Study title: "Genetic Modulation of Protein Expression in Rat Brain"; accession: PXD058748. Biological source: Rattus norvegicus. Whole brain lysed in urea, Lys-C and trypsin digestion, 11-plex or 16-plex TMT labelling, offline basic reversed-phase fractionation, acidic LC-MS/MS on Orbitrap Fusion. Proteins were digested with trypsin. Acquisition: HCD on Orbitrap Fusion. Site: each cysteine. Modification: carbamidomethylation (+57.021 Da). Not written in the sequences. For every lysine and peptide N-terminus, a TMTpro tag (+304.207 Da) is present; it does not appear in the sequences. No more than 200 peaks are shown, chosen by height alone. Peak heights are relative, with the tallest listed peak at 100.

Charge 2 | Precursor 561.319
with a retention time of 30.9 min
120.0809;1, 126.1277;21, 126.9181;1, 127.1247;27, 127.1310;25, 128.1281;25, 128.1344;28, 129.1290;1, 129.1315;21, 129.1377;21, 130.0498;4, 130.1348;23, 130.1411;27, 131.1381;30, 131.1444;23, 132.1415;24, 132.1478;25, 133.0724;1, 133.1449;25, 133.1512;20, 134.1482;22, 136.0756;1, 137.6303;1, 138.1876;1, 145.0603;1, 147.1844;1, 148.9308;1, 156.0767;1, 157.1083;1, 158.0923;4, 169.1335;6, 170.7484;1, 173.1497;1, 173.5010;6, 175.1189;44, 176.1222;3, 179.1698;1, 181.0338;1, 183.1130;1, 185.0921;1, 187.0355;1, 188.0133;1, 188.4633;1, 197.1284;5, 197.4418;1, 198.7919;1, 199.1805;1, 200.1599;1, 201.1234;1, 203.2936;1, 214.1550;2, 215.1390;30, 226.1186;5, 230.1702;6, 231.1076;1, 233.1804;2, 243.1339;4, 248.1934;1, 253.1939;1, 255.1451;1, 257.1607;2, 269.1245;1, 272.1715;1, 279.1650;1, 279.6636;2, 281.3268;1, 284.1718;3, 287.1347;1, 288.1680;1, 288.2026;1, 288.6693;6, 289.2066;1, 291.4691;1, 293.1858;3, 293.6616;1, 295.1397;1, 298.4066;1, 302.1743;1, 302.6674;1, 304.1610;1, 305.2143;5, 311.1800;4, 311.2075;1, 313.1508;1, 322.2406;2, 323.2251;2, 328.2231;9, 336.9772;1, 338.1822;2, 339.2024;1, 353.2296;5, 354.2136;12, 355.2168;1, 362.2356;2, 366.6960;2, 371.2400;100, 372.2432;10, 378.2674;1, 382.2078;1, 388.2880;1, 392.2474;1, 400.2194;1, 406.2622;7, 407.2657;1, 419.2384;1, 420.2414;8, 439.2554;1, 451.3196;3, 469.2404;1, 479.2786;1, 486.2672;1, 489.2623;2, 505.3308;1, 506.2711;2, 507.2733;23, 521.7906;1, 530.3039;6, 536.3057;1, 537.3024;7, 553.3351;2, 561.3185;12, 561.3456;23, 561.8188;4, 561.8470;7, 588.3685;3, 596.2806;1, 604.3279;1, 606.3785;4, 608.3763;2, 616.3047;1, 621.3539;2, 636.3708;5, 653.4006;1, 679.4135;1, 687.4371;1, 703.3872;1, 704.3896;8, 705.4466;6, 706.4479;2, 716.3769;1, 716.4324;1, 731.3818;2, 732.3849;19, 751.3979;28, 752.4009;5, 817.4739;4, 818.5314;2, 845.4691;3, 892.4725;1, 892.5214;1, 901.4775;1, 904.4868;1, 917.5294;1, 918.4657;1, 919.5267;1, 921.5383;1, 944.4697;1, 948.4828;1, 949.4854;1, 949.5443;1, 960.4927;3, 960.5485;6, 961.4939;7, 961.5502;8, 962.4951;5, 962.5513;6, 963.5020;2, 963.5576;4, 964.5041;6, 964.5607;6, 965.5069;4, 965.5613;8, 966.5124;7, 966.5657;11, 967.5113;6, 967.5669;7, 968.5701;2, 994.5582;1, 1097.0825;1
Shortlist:
* TMVDPVR	80%
* anything else	20%
Measured neutral mass: 1120.623 Da
Peak identities:
175.1189: y1
371.2400: y3
486.2672: y4
716.3769: y6
406.2622: b1
537.3024: b2
636.3708: b3
751.3979: b4
157.1083: y1-H2O
158.0923: y1-NH3
257.1607: y2-NH3
353.2296: y3-H2O
354.2136: y3-NH3
469.2404: y4-NH3
378.2674: a1
608.3763: a3
561.3185: precursor 2+
169.1335: internal PV-CO
197.1284: internal PV
305.2143: intact tag
126.1277: tag reporter
127.1247: tag reporter
127.1310: tag reporter
128.1281: tag reporter
128.1344: tag reporter
129.1290: tag reporter
129.1315: tag reporter
129.1377: tag reporter
130.1348: tag reporter
130.1411: tag reporter
131.1381: tag reporter
131.1444: tag reporter
132.1415: tag reporter
132.1478: tag reporter
133.1449: tag reporter
133.1512: tag reporter
134.1482: tag reporter
176.1222: y1 isotope
355.2168: y3-NH3 isotope
372.2432: y3 isotope
407.2657: b1 isotope
561.8188: precursor 2+ isotope
752.4009: b4 isotope